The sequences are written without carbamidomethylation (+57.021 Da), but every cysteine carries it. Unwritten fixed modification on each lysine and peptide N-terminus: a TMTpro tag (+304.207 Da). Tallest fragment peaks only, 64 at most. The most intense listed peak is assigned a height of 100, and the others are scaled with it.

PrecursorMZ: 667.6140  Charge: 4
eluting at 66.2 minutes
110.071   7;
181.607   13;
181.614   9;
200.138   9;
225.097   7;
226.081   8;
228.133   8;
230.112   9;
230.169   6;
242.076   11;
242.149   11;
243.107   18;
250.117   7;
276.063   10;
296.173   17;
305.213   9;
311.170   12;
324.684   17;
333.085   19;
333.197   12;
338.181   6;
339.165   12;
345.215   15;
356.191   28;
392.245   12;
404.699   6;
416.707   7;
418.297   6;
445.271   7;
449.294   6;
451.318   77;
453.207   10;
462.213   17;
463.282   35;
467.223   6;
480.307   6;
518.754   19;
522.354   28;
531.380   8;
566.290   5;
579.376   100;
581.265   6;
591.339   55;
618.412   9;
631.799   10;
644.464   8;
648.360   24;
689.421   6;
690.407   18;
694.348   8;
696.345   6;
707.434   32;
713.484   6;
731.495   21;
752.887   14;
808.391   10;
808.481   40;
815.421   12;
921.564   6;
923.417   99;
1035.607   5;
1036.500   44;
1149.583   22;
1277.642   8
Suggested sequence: SAQGCDLLQNLQNITQGAK, 99%
Mods: only the fixed ones
Elemental formula: C100[13C]14H193N29[15N]4O37S
Calculated mass: 2666.4307 Da
Precursor error: -1.4 ppm
Matched intensity: 68%
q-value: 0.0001
Protein: Nocturnin (NOCT, Q9UK39)
Location: 298-316
Precursor neutral mass: 2666.427 Da
Order taken from the database: N10-Q12
Fragment ions: 200.138 [int. NL-CO] | 228.133 [int. NL] | 230.112 [int. TQ] | 242.149 [int. LQ] | 243.107 [int. QN] | 276.063 [int. CD] | 305.213 [tag ion] | 333.085 [int. GCD] | 356.191 [int. LQN] | 392.245 [b1] | 445.271 [b2-H2O] | 451.318 [y1] | 463.282 [b2] | 522.354 [y2] | 579.376 [y3] | 591.339 [b3] | 648.360 [b4] | 689.421 [y4-H2O] | 690.407 [y4-NH3] | 707.434 [y4] | 808.391 [b5] | 808.481 [y5] | 921.564 [y6] | 923.417 [b6] | 1035.607 [y7] | 1036.500 [b7] | 1149.583 [b8] | 1277.642 [b9]

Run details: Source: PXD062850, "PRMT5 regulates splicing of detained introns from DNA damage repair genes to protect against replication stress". The biological material was derived from Homo sapiens. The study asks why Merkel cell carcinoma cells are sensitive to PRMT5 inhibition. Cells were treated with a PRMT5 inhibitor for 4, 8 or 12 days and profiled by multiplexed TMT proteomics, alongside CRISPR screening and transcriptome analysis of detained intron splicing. The sample: material: Merkel cell carcinoma cells. The digesting enzyme was trypsin. Acquisition: HCD on Orbitrap Eclipse.